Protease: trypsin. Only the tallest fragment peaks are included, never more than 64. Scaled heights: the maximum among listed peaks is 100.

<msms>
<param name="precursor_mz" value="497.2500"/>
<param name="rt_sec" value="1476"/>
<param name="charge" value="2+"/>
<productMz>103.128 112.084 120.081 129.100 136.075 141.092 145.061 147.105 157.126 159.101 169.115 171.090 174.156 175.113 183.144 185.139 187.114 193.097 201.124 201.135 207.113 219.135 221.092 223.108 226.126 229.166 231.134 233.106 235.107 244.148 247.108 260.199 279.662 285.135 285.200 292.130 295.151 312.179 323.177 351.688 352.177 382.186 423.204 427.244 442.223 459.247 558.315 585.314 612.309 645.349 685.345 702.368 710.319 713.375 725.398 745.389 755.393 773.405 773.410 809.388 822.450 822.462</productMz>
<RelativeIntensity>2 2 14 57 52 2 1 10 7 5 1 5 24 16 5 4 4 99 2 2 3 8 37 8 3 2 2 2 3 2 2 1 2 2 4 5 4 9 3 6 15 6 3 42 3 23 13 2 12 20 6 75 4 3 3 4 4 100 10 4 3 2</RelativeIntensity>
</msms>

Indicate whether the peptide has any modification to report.
No.

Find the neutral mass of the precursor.
Multiplying (m/z − 1.00728) by 2 gives a neutral mass of 992.485 Da.

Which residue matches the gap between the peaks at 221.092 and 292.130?
The residue matching the gap of 71.038 is alanine (A), residue mass 71.037.

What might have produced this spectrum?
GYAGSVFHR (confidence 99%)

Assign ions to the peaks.
120.081 = imm(F), 136.075 = imm(Y), 145.061 = internal GS, 193.097 = a_2, 207.113 = internal YA-CO, 221.092 = b_2, 235.107 = internal YA, 279.662 = y_4(2+), 285.135 = internal FH, 292.130 = b_3, 295.151 = y_2-NH3, 312.179 = y_2, 323.177 = y_5(2+), 351.688 = y_6(2+), 442.223 = y_3-NH3, 459.247 = y_3, 558.315 = y_4, 645.349 = y_5, 685.345 = y_6-NH3, 702.368 = y_6, 755.393 = y_7-H2O, 773.405 = y_7

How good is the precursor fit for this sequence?
Compared with the calculated m/z (497.2487), the error amounts to +2.6 ppm.